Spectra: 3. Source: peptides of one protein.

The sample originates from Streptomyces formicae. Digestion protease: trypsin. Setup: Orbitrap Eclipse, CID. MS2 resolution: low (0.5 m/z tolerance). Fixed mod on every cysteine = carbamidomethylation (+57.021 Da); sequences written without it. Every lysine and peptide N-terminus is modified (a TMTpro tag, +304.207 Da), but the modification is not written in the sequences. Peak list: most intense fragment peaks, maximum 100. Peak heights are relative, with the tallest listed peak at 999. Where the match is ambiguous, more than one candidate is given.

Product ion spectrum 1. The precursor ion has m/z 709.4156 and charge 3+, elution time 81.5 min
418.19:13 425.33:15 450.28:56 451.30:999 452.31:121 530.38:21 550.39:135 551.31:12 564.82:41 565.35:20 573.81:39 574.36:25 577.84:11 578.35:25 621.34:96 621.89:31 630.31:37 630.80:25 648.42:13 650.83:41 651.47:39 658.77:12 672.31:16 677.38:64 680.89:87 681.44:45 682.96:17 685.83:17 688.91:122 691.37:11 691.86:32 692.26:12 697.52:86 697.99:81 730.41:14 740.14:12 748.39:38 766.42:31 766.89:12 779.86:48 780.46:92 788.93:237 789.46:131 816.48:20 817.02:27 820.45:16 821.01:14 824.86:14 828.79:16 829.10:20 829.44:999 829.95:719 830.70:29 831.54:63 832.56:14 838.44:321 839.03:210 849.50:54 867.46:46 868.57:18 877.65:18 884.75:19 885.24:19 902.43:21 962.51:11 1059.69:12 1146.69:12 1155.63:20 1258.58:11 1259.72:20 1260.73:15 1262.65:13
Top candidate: ILNSVNNSLTDTVK
Match confidence: very strong, 99%
Not ruled out: none
Matched peaks: [(451.30, "y1"), (452.31, "y1 M+1"), (530.38, "b7++"), (550.39, "y2"), (551.31, "y2 M+1"), (564.82, "b8-H2O++"), (573.81, "b8++"), (621.34, "b9-H2O++"), (630.31, "b9++"), (651.47, "y3"), (680.89, "b10++"), (688.91, "y10-H2O++"), (697.99, "y10++"), (748.39, "y4-H2O"), (766.42, "y4"), (788.93, "b12++"), (829.44, "b13-H2O++"), (831.54, "b5"), (832.56, "b5 M+1"), (838.44, "b13++"), (849.50, "y5-H2O"), (867.46, "y5"), (868.57, "y5 M+1")]

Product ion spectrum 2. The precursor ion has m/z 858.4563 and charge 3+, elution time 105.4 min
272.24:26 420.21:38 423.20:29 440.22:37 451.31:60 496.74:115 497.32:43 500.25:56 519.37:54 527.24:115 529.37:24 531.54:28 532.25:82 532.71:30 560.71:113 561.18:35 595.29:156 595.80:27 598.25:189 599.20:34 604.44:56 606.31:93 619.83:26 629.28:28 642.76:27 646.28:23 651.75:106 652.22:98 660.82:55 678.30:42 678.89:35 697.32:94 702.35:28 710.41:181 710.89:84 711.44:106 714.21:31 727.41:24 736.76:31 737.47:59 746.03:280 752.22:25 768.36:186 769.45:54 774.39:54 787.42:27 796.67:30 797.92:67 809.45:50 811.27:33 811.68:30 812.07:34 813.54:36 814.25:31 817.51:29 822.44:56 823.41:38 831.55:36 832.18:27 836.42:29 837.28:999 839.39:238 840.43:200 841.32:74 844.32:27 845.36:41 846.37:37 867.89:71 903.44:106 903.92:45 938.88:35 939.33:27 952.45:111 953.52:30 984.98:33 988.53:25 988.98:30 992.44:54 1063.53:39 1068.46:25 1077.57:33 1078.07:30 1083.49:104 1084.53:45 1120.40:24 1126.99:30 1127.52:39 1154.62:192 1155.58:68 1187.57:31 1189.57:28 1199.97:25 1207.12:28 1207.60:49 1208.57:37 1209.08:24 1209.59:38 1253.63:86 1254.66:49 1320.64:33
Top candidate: DVSPAAM(+15.99)AGSLVAMLAAVASHQR
Match confidence: very strong, 99%
Not ruled out: none
Matched peaks: [(420.21, "b1"), (440.22, "y3"), (496.74, "b7++"), (527.24, "y4"), (532.25, "b8++"), (560.71, "b9++"), (598.25, "y5"), (599.20, "y5 M+1"), (606.31, "b3"), (651.75, "b11-H2O++"), (697.32, "y6"), (710.41, "b12++"), (727.41, "y14++"), (746.03, "b13++"), (768.36, "y7"), (769.45, "y7 M+1"), (774.39, "b5"), (839.39, "y8"), (845.36, "b6"), (903.44, "b16++"), (952.45, "y9"), (953.52, "y9 M+1"), (992.44, "b7"), (1063.53, "b8"), (1077.57, "y22++"), (1083.49, "y10"), (1084.53, "y10 M+1"), (1154.62, "y11"), (1155.58, "y11 M+1"), (1189.57, "b10-H2O"), (1207.60, "b10"), (1208.57, "b10 M+1"), (1253.63, "y12"), (1254.66, "y12 M+1"), (1320.64, "b11")]

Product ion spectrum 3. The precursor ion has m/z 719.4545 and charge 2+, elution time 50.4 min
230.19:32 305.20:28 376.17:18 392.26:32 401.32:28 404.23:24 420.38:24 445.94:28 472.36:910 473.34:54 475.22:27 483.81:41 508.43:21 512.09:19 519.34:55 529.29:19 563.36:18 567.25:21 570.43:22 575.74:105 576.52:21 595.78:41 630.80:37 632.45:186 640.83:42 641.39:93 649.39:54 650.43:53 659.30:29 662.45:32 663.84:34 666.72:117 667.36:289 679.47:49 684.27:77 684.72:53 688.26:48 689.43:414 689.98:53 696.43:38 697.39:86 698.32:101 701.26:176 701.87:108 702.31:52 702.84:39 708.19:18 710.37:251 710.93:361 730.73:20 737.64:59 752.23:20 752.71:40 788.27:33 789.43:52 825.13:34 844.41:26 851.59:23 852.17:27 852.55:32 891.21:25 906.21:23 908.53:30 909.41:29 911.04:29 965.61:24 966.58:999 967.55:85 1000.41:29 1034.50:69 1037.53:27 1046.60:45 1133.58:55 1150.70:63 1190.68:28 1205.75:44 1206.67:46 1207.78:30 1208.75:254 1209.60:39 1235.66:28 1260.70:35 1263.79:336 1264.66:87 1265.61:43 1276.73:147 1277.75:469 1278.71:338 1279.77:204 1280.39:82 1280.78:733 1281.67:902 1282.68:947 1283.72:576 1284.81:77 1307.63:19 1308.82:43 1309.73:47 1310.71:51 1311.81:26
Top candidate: KNDAILR
Match confidence: very strong, 98%
Not ruled out: none
Matched peaks: [(401.32, "y3"), (472.36, "y4"), (473.34, "y4 M+1"), (632.45, "b6++"), (701.26, "y6"), (710.93, "p-H2O++"), (737.64, "b1"), (851.59, "b2"), (966.58, "b3"), (967.55, "b3 M+1"), (1037.53, "b4"), (1150.70, "b5"), (1263.79, "b6"), (1264.66, "b6 M+1")]

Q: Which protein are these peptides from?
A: TetR-family transcriptional regulator (KY5_3526, A0A291QAR2).

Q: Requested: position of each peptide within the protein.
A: KNDAILR (82-88), ILNSVNNSLTDTVK (108-121), DVSPAAMAGSLVAMLAAVASHQR (132-154).

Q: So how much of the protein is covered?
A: They cover 24% of the protein, 44 of its 185 residues.